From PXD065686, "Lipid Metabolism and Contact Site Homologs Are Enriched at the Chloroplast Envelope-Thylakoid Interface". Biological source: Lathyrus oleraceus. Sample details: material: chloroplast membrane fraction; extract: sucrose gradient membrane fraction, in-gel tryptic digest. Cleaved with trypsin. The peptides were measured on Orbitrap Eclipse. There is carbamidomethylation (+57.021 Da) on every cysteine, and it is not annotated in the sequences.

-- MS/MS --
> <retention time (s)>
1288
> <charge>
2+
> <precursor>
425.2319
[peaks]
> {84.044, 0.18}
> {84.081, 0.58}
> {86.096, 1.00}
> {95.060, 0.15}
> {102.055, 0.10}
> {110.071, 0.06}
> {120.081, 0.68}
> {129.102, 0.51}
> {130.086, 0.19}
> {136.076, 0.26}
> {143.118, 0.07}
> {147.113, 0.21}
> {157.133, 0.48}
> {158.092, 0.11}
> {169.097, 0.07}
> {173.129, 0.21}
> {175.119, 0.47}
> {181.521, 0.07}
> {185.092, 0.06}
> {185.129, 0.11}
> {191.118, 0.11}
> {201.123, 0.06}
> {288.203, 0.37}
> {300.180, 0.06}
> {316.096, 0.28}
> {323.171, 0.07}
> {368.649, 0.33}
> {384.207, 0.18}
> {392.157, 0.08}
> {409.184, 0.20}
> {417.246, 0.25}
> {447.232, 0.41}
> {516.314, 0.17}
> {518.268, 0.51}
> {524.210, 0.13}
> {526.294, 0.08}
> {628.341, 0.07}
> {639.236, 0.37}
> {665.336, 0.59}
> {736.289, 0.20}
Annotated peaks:
175.119	y1 +R
447.232	y4 +GSQ
518.268	y5 +A
665.336	y6 +F
185.129	b2 +AL
158.092	y1-NH3
157.133	a2
84.044	immonium Q-NH3
86.096	immonium L/I
120.081	immonium F
Suggested sequence: ALFAGSQR, probability 98%
Formula: C37H60N12O11
Theoretical neutral mass: 848.4505 Da
Share of listed intensity explained: 45%
Bonds covered: 4 of 7
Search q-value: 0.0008
Taxon: Pisum sativum